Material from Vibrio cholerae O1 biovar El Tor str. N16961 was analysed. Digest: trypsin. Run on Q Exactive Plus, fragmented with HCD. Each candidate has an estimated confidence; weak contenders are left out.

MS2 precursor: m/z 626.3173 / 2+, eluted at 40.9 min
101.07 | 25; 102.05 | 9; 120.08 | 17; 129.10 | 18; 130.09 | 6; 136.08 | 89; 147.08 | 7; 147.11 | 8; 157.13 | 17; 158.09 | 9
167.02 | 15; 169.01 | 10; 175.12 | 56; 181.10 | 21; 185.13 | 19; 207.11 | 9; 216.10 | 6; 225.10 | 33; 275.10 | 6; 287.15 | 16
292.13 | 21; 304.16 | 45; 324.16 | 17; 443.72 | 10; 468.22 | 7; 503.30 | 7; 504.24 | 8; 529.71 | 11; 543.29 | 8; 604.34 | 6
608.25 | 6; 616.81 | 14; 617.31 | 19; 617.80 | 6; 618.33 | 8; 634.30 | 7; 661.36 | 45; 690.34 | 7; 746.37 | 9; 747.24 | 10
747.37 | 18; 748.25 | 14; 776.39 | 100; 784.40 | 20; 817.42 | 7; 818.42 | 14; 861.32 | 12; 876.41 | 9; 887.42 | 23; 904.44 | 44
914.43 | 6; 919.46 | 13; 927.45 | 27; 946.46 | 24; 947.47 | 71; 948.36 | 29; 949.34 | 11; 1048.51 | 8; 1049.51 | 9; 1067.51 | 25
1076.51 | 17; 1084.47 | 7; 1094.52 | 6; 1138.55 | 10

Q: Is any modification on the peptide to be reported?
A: None.

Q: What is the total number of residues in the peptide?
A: The peptide has 11 residues.

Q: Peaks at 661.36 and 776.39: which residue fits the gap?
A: Gap 115.03: aspartate (D), residue mass 115.03.

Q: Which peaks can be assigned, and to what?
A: 776.39 y7; 136.08 imm Y; 175.12 y1; 661.36 y6; 904.44 y8; 1067.51 y9; 101.07 imm Q; 887.42 y8-NH3; 292.13 int YQ; 185.13 b2; 617.31 precursor-H2O(2+); 157.13 a2; 1138.55 y10; 443.72 y8-H2O(2+); 158.09 y1-NH3; 503.30 y4; 604.34 y5; 617.80 precursor-NH3(2+); 216.10 int TN

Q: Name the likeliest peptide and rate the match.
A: LAYQDGTTNLR
Match confidence: near certain

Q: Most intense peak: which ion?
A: m/z 776.39, ion y7, the last 7 residues (DGTTNLR), charge 1+.

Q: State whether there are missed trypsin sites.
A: There are none.